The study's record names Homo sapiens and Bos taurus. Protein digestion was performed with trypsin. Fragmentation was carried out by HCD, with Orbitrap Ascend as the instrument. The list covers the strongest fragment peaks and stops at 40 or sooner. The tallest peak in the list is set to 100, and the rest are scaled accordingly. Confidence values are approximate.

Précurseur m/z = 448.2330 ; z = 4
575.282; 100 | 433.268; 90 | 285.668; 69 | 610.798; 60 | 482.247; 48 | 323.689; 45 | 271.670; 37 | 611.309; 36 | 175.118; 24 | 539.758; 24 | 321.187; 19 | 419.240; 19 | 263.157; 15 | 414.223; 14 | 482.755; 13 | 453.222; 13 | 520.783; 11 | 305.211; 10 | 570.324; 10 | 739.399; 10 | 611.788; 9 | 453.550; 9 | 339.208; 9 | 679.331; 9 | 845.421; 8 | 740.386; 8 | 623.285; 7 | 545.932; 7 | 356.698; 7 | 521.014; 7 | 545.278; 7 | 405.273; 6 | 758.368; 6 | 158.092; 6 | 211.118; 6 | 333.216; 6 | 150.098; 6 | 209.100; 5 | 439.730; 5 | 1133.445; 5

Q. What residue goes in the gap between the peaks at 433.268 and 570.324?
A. The residue mass of histidine (H) is 137.059, which matches the gap of 137.056.

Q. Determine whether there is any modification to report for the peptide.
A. Yes; a TMTpro tag on the N-terminus.

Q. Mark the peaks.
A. 175.118 -> y1; 419.240 -> y3; 323.689 -> y5^2+; 482.247 -> y8^2+; 539.758 -> y9^2+; 575.282 -> y10^2+; 610.798 -> y11^2+; 679.331 -> y12^2+; 453.222 -> y12^3+; 433.268 -> b1; 570.324 -> b2; 285.668 -> b2^2+; 321.187 -> b3^2+; 356.698 -> b4^2+; 414.223 -> b5^2+; 158.092 -> y1-NH3; 845.421 -> y7-NH3; 405.273 -> a1; 209.100 -> int(HA); 305.211 -> cleaved tag

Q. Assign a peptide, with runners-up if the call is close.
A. [+304.2071]-QHAADTSEARPFR - 99%

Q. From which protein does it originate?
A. SPATS2-like protein (SPATS2L, Q9NUQ6, Homo sapiens), residues 512 to 524.

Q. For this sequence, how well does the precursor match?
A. -9.1 ppm, based on a calculated m/z of 448.2371.

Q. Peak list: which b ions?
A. b1, b2, b3, b4 and b5.

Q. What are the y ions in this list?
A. y1, y3, y5, y8, y9, y10, y11 and y12.